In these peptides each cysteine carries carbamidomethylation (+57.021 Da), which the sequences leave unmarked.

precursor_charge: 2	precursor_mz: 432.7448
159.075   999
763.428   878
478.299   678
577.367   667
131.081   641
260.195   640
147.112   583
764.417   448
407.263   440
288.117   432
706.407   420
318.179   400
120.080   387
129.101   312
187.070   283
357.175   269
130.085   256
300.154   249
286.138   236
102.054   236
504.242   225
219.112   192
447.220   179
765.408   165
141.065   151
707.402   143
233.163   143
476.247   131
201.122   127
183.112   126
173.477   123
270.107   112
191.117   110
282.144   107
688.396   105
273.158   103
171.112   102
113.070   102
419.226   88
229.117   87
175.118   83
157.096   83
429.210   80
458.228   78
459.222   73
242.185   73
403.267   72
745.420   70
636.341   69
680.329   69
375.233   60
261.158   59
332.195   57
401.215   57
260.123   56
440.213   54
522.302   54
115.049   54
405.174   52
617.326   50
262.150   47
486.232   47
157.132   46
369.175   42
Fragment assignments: 159.075 -> b2; 763.428 -> y7; 478.299 -> y4; 577.367 -> y5; 131.081 -> a2; 260.195 -> y2; 147.112 -> y1; 407.263 -> y3; 288.117 -> b3; 706.407 -> y6; 318.179 -> int VAF; 120.080 -> F immonium; 129.101 -> y1-H2O; 187.070 -> int GE; 357.175 -> int GEVA; 130.085 -> y1-NH3; 300.154 -> int EVA; 286.138 -> int GEV; 102.054 -> E immonium; 219.112 -> int AF; 447.220 -> int EVAF; 141.065 -> b2-H2O; 233.163 -> int FI-CO; 201.122 -> int EV-CO; 270.107 -> b3-H2O; 191.117 -> int AF-CO; 282.144 -> int EVA-H2O; 688.396 -> y6-H2O; 171.112 -> int VA; 229.117 -> int EV; 242.185 -> y2-H2O; 745.420 -> y7-H2O; 261.158 -> int FI; 332.195 -> int AFI; 260.123 -> a3; 440.213 -> b5-H2O; 369.175 -> b4-H2O
Peptide matches:
  TGEVAFIK, 99%
Explained intensity: 80%
Residues the ladder does not order: none

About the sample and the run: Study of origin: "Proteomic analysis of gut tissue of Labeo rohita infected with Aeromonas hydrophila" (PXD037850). The specimen is from Labeo rohita. The sample: material: intestine tissue; treatment: vehicle (PBS injection); time: 48 hours post infection. The digestion used trypsin. Acquisition details: instrument Orbitrap Fusion, fragmentation HCD.